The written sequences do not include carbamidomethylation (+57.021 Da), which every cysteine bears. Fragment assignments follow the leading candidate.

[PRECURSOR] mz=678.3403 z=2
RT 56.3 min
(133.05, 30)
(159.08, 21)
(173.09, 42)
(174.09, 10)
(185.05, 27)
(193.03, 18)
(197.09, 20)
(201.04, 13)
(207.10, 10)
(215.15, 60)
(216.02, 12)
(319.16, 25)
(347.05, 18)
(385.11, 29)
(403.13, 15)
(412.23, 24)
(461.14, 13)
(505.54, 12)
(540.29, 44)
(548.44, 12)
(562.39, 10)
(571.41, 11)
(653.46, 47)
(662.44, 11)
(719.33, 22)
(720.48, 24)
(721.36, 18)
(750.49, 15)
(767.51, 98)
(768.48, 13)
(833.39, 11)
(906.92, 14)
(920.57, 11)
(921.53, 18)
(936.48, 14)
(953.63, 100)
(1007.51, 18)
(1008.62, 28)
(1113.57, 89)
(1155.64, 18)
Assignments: 185.05: y1, 412.23: y3, 540.29: y4, 653.46: y5, 767.51: y6, 953.63: y7, 1113.57: y8, 403.13: b3, 750.49: y6-NH3, 936.48: y7-NH3, 385.11: b3-H2O, 215.15: a2, 159.08: Imm-W, 768.48: y6 13C
Rank 1: EICWNLQNIR[+10.0083] (confident)
Theoretical neutral mass: 1354.6691 Da
Explained intensity: 57%
Protein match: Serrate RNA effector molecule homolog (SRRT, Q9BXP5)
Protein positions: 477-486
Organism: Homo sapiens

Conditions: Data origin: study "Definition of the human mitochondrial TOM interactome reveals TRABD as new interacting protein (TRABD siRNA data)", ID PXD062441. The sample was sourced from Homo sapiens. The sample was digested using trypsin. Fragmentation by HCD; spectra measured on Orbitrap Ascend. The fragment scans are low resolution (about ±0.5 m/z).